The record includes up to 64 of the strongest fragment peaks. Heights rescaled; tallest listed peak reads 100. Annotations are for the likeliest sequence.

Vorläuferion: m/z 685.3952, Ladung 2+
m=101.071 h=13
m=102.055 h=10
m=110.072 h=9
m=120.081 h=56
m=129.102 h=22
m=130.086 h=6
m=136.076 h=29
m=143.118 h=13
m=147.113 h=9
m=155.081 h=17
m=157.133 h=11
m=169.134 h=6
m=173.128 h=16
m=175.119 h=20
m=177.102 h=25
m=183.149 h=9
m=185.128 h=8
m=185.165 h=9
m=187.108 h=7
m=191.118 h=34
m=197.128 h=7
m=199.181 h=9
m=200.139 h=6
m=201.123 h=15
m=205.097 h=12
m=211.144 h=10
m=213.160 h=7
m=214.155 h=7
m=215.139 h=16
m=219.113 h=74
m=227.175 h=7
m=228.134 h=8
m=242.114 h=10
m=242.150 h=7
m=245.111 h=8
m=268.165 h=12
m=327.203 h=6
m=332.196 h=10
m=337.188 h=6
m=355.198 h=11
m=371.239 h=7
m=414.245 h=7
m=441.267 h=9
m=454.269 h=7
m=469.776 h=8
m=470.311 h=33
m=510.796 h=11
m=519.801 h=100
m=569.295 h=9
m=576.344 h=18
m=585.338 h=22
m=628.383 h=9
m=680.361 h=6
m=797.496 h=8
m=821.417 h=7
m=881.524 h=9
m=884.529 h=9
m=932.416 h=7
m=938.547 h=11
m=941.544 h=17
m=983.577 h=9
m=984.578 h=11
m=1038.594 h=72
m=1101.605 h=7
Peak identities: 215.139 -> y2; 371.239 -> y3; 470.311 -> y4; 585.338 -> y5; 797.496 -> y7; 884.529 -> y8; 941.544 -> y9; 1038.594 -> y10; 519.801 -> y10++; 576.344 -> y11++; 219.113 -> b2; 332.196 -> b3; 197.128 -> y2-H2O; 510.796 -> y10-H2O++; 191.118 -> a2; 155.081 -> int(PG); 173.128 -> int(SL-CO); 183.149 -> int(LP-CO); 185.165 -> int(LV-CO); 201.123 -> int(SL); 211.144 -> int(LP); 213.160 -> int(LV); 242.114 -> int(PGS); 268.165 -> int(LPG); 355.198 -> int(LPGS); 454.269 -> int(PGSLV); 569.295 -> int(PGSLVD); 120.081 -> imm. F
Peptide call: AFLPGSLVDVRPV (0.99)
PTMs: none; Molecular formula: C64H104N16O17; Calculated mass: 1368.7765 Da; Mass error: -0.5 ppm; Matched intensity: 63%; Measured neutral mass: 1368.776 Da

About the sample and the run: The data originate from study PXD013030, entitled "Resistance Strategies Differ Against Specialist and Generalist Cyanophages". The sample: organism: Synechococcus; treatment: cyanophage infection. Protein cleavage by trypsin. Fragmentation by HCD; spectra measured on Q Exactive.